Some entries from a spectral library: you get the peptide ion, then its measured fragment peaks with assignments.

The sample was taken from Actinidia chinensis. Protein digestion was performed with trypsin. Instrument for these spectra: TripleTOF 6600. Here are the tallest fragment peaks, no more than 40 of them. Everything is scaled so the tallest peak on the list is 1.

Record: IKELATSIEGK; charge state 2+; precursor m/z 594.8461
(128.7077 0.02),
(129.1022 0.29) (y1-H2O),
(187.1064 0.02) (y2-NH3),
(195.1147 0.02),
(204.1340 0.05) (y2),
(216.1138 0.02),
(240.1329 0.02),
(242.1864 0.13) (b2),
(315.1740 0.02),
(318.7934 0.04),
(353.2169 0.04) (b3-H2O),
(355.0800 0.02),
(356.0699 0.02),
(357.0694 0.04),
(371.2303 0.07) (b3),
(399.2288 0.06),
(484.3205 0.05) (b4),
(508.3323 0.02),
(533.2877 0.04) (y5),
(538.3052 0.17) (y10++),
(540.7892 0.03),
(555.3483 0.04) (b5),
(585.8362 0.05) (parent-H2O++),
(592.9978 0.02),
(597.3209 0.02),
(600.2266 0.02),
(634.3403 0.15) (y6),
(641.8085 0.02),
(656.4038 0.04) (b6),
(705.3800 0.19) (y7),
(818.4660 0.23) (y8),
(856.5199 0.04) (b8),
(872.4745 0.02),
(903.4481 0.02),
(929.5060 0.06) (y9-H2O),
(946.4576 0.05),
(947.5114 1.00) (y9),
(985.5559 0.07) (b9),
(1060.6104 0.02),
(1075.5957 0.02) (y10)
Posterior probability: 99%

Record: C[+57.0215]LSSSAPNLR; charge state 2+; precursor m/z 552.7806
(129.1010 0.03),
(133.0440 0.03) (a1),
(155.0836 0.03),
(169.0948 0.02),
(173.1309 0.03),
(185.1658 0.03),
(199.1759 0.02),
(201.1277 0.03),
(227.1728 0.03),
(246.1269 0.28) (a2),
(270.1482 0.05),
(274.1245 0.13) (b2),
(318.7894 0.05),
(361.1517 0.04) (b3),
(369.2075 0.03),
(406.8183 0.04),
(434.8837 0.04),
(438.2697 0.03),
(452.8866 0.17),
(484.7560 0.03),
(498.7598 0.03),
(499.2964 0.10) (y4),
(543.7640 0.07) (parent-H2O++),
(570.3320 0.05) (y5),
(578.7437 0.08),
(657.3758 0.10) (y6),
(744.3986 0.13) (y7),
(753.8436 0.04),
(795.4032 0.03),
(816.4259 0.01),
(831.4313 1.00) (y8),
(870.3851 0.02),
(878.3821 0.06),
(879.4162 0.03),
(904.4429 0.02),
(958.4878 0.02),
(991.5104 0.02),
(1269.5680 0.10),
(1455.6556 0.16),
(1542.6995 0.20)
Posterior probability: 90%

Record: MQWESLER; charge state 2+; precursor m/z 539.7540
(104.0527 0.14) (imm M),
(136.0757 0.02),
(149.0739 0.07),
(159.0941 0.02) (imm W),
(175.1197 0.03) (y1),
(243.0813 0.05) (b2-NH3),
(260.1070 0.29) (b2),
(304.1621 0.02) (y2),
(322.1409 0.04),
(430.2384 0.03),
(446.1885 0.03) (b3),
(465.2267 0.02) (y7-H2O++),
(474.2361 0.02) (y7++),
(504.2800 0.12) (y4),
(510.2152 0.02),
(511.1947 0.02),
(528.2286 0.02),
(531.2440 0.06) (parent-NH3++),
(533.5896 0.02),
(533.9234 0.02),
(543.3259 0.02),
(624.2777 0.03),
(633.3218 0.16) (y5),
(637.3058 0.02),
(644.3735 0.07),
(666.3206 0.02),
(695.3216 0.03),
(706.3369 0.04),
(708.3354 0.02),
(737.3449 0.03),
(757.4575 0.05),
(766.3487 0.03),
(796.4665 0.03),
(819.4023 1.00) (y6),
(834.3865 0.02),
(835.4095 0.03),
(905.4307 0.03),
(930.4377 0.08) (y7-NH3),
(947.4578 0.07) (y7),
(976.4643 0.03)
Posterior probability: 99%

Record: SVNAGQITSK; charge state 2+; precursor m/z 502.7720
(158.0925 0.01) (int. NA-CO),
(159.1124 0.43) (a2),
(186.0869 0.05) (int. NA),
(187.1080 0.23) (b2),
(234.1470 0.02) (y2),
(301.1529 0.09) (b3),
(335.1945 0.03) (y3),
(372.1872 0.05) (b4),
(392.7012 0.01),
(401.2139 0.01) (y8-NH3++),
(409.7237 0.12) (y8++),
(448.2758 0.02) (y4),
(459.2606 0.01) (y9++),
(484.2491 0.01),
(493.7715 0.02) (parent-H2O++),
(494.2599 0.02) (parent-NH3++),
(576.3331 0.02) (y5),
(633.3582 0.36) (y6),
(670.3541 0.01) (b7),
(704.3964 0.19) (y7),
(714.3776 0.03),
(801.4112 0.08) (y8-NH3),
(818.4377 1.00) (y8),
(928.4711 0.02)
Posterior probability: 99%